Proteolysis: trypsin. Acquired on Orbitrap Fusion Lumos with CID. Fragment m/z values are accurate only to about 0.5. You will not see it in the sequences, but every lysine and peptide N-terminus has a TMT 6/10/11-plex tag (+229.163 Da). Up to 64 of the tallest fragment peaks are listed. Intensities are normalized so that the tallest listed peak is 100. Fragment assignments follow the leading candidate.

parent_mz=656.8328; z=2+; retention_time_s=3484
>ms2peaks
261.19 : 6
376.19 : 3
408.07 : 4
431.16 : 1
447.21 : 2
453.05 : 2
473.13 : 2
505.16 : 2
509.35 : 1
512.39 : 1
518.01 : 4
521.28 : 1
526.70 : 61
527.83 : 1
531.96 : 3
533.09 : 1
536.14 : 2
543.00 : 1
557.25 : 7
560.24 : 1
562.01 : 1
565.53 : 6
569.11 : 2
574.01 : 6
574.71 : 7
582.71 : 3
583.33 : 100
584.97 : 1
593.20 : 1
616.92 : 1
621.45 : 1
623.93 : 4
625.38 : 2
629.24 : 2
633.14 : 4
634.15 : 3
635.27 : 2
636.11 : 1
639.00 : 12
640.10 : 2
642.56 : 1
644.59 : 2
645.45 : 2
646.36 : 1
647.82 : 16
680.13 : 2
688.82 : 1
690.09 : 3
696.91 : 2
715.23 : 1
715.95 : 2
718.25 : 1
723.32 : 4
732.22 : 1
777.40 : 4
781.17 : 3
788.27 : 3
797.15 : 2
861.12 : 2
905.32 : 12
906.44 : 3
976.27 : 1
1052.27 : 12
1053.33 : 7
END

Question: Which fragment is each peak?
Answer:
261.19	y2
408.07	y3
536.14	y4
781.17	y7
531.96	b4
633.14	b5
690.09	b6
777.40	b7
905.32	b8
1052.27	b9
518.01	y4-H2O
647.82	precursor-H2O(2+)
533.09	b4 M+1
906.44	b8 M+1
1053.33	b9 M+1

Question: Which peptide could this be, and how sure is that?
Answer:
1. GGSTTGSQFLE: 99%